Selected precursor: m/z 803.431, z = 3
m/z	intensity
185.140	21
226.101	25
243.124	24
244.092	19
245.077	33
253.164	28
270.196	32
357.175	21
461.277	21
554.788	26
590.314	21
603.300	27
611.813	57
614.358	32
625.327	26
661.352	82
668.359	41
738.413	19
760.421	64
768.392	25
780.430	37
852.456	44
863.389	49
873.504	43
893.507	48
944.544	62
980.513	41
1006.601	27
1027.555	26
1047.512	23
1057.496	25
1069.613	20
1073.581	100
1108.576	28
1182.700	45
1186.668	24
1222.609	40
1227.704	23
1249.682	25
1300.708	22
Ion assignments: 461.277 is y4 | 590.314 is y5 | 661.352 is y6 | 760.421 is y7 | 873.504 is y8 | 944.544 is y9 | 1073.581 is y10 | 1186.668 is y11 | 1300.708 is y12 | 270.196 is b2 | 625.327 is b5 | 738.413 is b6 | 852.456 is b7 | 980.513 is b8 | 1108.576 is b9 | 554.788 is b9 2+ | 1222.609 is b10 | 611.813 is b10 2+ | 668.359 is b11 2+ | 768.392 is b13 2+ | 253.164 is b2-NH3 | 603.300 is b10-NH3 2+ | 357.175 is internal ELN
Candidate: LRPEELNQQNIEALVAESNLK (confidence 99%)
PTMs: none
Molecular formula: C103H174N30O36
Theoretical neutral mass: 2407.2707 Da
Bond coverage: 14 of 20
Observed mass: 2407.271 Da
Stretches of unproven order: L1-R2, P3-E5, S18-K21

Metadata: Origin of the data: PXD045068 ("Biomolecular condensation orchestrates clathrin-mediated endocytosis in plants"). The specimen is from Arabidopsis thaliana. Experimental condition: strain: PSB-D; material: cell suspension culture. Proteins were cut into peptides with trypsin. Instrument for these spectra: Q Exactive.